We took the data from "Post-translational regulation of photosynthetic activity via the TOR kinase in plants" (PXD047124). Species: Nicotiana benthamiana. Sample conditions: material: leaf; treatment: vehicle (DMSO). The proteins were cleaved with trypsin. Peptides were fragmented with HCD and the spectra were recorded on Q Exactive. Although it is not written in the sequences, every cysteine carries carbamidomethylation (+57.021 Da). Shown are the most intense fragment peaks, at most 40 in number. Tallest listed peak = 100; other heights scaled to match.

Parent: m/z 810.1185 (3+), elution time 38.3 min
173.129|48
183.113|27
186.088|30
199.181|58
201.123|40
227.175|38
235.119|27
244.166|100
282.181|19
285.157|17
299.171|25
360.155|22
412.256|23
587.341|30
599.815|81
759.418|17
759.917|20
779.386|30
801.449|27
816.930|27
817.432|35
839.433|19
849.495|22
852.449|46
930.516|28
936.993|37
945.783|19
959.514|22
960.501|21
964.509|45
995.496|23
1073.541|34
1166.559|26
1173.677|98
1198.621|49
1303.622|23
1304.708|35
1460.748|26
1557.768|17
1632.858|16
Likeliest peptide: LLGQVTIAN(+0.98)GGVMPNIHQNLLPK
Confidence in the match: toss-up, 45%
Also possible: ILGQVTIAN(+0.98)GGVMPNIHQNLLPK, toss-up, 45%
These differ only by I and L, which have the same mass.
Explained peaks, taking the likeliest candidate:
173.129|48 (unknown)
183.113|27 (unknown)
186.088|30 (unknown)
199.181|58 (a2)
201.123|40 (unknown)
227.175|38 (b2)
235.119|27 (unknown)
244.166|100 (y2)
282.181|19 (unknown)
285.157|17 (int GQV)
299.171|25 (int LGQ)
360.155|22 (unknown)
412.256|23 (b4)
587.341|30 (y10++)
599.815|81 (unknown)
759.418|17 (y14++)
759.917|20 (y14++ isotope)
779.386|30 (unknown)
801.449|27 (unknown)
816.930|27 (y15++)
817.432|35 (y15++ isotope)
839.433|19 (unknown)
849.495|22 (y7)
852.449|46 (y16++)
930.516|28 (unknown)
936.993|37 (unknown)
945.783|19 (unknown)
959.514|22 (y18++)
960.501|21 (unknown)
964.509|45 (unknown)
995.496|23 (unknown)
1073.541|34 (unknown)
1166.559|26 (unknown)
1173.677|98 (y10)
1198.621|49 (unknown)
1303.622|23 (unknown)
1304.708|35 (y11)
1460.748|26 (unknown)
1557.768|17 (unknown)
1632.858|16 (y15)